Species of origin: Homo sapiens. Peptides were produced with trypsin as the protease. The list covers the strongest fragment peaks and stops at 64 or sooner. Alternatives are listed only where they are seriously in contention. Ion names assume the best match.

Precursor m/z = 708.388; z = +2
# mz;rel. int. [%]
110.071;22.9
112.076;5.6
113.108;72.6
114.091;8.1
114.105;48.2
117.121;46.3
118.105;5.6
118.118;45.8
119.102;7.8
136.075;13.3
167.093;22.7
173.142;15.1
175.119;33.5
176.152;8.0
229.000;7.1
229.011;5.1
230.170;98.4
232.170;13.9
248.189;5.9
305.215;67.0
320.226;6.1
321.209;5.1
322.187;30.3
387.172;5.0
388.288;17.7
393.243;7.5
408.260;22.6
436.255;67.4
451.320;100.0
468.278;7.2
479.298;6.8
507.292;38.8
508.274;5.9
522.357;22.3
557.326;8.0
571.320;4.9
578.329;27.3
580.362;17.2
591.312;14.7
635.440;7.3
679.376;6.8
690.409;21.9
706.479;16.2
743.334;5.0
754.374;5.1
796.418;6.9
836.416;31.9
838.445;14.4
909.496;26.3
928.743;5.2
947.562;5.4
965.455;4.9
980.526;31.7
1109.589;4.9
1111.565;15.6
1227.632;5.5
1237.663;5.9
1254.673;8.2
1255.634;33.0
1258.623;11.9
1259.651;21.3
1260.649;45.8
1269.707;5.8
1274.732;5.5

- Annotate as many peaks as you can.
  {"y1": 451.320, "y2": 580.362, "y4": 838.445, "y5": 909.496, "y6": 980.526, "b1": 436.255, "b2": 507.292, "b3": 578.329, "b5": 836.416, "b6": 965.455, "a1": 408.260, "a2": 479.298, "intact tag": 305.215}

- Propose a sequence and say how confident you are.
  1. [TMTpro]-MAAEEEK[TMTpro]	0.98